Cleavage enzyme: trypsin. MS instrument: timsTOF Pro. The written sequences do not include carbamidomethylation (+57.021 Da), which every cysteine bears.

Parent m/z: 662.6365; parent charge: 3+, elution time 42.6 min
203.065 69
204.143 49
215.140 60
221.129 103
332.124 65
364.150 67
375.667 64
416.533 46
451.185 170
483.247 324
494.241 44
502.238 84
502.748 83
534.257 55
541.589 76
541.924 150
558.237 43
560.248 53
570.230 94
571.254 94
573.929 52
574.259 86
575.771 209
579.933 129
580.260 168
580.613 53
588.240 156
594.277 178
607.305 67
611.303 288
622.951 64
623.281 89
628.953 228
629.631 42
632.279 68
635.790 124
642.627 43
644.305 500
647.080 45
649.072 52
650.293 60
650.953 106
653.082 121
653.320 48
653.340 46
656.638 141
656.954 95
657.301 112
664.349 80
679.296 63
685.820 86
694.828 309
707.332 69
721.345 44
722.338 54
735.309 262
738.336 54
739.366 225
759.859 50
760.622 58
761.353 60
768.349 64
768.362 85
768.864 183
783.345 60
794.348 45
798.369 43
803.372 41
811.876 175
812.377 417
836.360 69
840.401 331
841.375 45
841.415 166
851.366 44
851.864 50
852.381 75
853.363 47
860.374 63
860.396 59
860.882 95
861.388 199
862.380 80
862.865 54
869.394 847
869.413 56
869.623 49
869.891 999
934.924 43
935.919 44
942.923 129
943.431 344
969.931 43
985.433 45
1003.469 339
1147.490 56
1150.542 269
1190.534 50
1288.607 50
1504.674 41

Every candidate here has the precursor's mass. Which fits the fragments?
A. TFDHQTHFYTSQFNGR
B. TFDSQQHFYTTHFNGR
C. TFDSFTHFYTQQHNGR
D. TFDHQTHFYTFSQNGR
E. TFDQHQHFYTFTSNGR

Which one? C, TFDSFTHFYTQQHNGR. Ion matches (b and y): 4 for A, 6 for B, 17 for C, 4 for D and 5 for E.

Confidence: 0.99
Interpreted peaks:
869.89: y14++ iso1
869.39: y14++
644.31: y10++
1003.47: y8
840.40: y7
483.25: y4
694.83: y11++
611.30: y5
1150.54: y9
628.95: y15+++
739.37: y6
575.77: y9++
594.28: y5-NH3
811.88: y13++
451.19: b4
656.64: precursor-H2O+++
579.93: y14+++
942.92: y15++
635.79: y10-NH3++
221.13: a2
860.88: y14-NH3++
656.95: precursor-NH3+++
685.82: y11-H2O++
768.36: y12++
502.24: y8++
541.59: y13+++
203.07: DS internal
836.36: b7
364.15: b3
860.37: y14-H2O++
679.30: b11-H2O++
722.34: y6-NH3
759.86: y12-NH3++
803.37: y13-NH3++